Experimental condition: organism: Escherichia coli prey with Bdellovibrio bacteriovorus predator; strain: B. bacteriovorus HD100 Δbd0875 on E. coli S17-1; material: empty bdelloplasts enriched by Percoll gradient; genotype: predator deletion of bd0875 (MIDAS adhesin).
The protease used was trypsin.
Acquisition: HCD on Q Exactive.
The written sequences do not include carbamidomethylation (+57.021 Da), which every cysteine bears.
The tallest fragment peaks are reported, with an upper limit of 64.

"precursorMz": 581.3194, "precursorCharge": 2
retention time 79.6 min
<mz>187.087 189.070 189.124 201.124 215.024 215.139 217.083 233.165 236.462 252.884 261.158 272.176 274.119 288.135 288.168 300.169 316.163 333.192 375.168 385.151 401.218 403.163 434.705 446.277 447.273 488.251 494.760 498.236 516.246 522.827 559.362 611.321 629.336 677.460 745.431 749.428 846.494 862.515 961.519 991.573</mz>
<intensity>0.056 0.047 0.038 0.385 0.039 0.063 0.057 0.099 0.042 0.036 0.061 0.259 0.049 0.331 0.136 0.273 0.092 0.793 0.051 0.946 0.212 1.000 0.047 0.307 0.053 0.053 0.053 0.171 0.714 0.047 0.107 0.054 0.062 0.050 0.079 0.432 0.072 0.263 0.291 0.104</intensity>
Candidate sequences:
  TVDTWLIWK (99%)
Mods: none; Formula: C57H84N12O14; Mass error: +1.1 ppm; Share of listed intensity explained: 62%; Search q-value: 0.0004; Residues the ladder does not order: T1-V2, W8-K9
Peak labels:
* 403.163 = int DTW
* 385.151 = int DTW-H2O
* 333.192 = y_2
* 516.246 = int DTWL
* 201.124 = b_2
* 446.277 = y_3
* 961.519 = y_7
* 401.218 = int TWL
* 559.362 = y_4
* 316.163 = y_2-NH3
* 745.431 = y_5
* 846.494 = y_6